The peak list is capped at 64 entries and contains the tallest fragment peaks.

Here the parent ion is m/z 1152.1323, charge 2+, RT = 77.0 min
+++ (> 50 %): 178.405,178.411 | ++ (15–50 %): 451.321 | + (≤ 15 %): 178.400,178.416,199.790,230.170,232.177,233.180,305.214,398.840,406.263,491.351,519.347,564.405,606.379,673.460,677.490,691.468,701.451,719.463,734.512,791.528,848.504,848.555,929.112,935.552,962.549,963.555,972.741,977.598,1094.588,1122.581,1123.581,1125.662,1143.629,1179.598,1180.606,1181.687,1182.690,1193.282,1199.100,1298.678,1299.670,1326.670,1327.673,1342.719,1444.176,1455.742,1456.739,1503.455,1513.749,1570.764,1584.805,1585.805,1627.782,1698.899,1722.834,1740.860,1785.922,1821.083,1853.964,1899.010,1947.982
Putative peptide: (+304.21)-TISLENC(+57.02)GFEGGGLLK(+304.21)
Match probability: 99%
Not ruled out: nothing close
Mods: a TMTpro tag on the N-terminus, carbamidomethylation on C7 and a TMTpro tag on K16; Error: +0.5 ppm; Intensity explained: 37%; Cleavages seen: 15 of 15; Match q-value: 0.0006; Source protein: Protein PRR14L (PRR14L, Q5THK1); Measured neutral mass: 2302.250 Da
Annotated peaks: 305.214 (cleaved tag), 406.263 (b1+), 451.321 (y1+), 491.351 (a2+), 519.347 (b2+), 564.405 (y2+), 606.379 (b3+), 677.490 (y3+), 691.468 (a4+), 701.451 (b4-H2O+), 719.463 (b4+), 734.512 (y4+), 791.528 (y5+), 848.504 (b5+), 848.555 (y6+), 962.549 (b6+), 963.555 (b6+ M+1), 977.598 (y7+), 1094.588 (a7+), 1122.581 (b7+), 1123.581 (b7+ M+1), 1143.629 (precursor-NH3++), 1179.598 (b8+), 1180.606 (b8+ M+1), 1181.687 (y9+), 1182.690 (y9+ M+1), 1298.678 (a9+), 1326.670 (b9+), 1327.673 (b9+ M+1), 1584.805 (y12+), 1722.834 (b14-NH3+)

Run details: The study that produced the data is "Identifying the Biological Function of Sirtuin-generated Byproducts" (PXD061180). Taxon: Homo sapiens. Recorded for this sample: strain: HCT116; material: cell lysate; extract: soluble fraction after 48-58 °C heat gradient; multiplexed treatments: water control, O-acetyl-ADP-ribose, ADP-ribose, nicotinamide, NAD, AMP (1 mM each). Protein cleavage by trypsin. Measured on Orbitrap Fusion Lumos (HCD).